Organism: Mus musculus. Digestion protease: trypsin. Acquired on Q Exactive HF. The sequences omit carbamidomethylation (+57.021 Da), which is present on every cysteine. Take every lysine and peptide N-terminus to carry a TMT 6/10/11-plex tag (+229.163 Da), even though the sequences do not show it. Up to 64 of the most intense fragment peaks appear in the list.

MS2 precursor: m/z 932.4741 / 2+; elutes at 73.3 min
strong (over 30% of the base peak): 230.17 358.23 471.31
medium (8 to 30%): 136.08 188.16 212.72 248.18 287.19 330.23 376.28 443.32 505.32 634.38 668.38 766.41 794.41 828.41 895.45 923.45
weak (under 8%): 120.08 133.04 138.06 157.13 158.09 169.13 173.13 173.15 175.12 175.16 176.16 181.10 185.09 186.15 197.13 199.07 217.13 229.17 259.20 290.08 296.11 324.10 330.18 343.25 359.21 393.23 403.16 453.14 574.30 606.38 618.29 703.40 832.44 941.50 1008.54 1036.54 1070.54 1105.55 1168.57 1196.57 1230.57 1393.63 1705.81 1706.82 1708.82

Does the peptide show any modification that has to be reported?
No reportable modification.

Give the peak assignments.
ion	m/z
y1 +K	376.28
y2 +E	505.32
y3 +Y	668.38
y4 +C	828.41
y5 +L	941.50
y6 +E	1070.54
y7 +C	1230.57
y8 +Y	1393.63
b1 +G	287.19
b2 +A	358.23
b3 +L	471.31
b4 +Y	634.38
b5 +C	794.41
b6 +E	923.45
b7 +L	1036.54
b8 +C	1196.57
a1	259.20
a2	330.23
a3	443.32
a4	606.38
a5	766.41
a6	895.45
a7	1008.54
a8	1168.57
internal-CE	290.08
internal-YC-CO	296.11
internal-YC	324.10
internal-CEL	403.16
internal-YCE	453.14
C(cam) immonium	133.04
Y immonium	136.08
cleaved tag	230.17

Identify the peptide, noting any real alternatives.
  GALYCELCYEK: 0.99

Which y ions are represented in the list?
y1, y2, y3, y4, y5, y6, y7 and y8.

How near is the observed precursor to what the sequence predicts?
The calculated value is m/z 932.4729, and the resulting error is +1.3 ppm.

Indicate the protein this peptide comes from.
PDZ and LIM domain protein 5 (Pdlim5, Q8CI51), residues 458 to 468.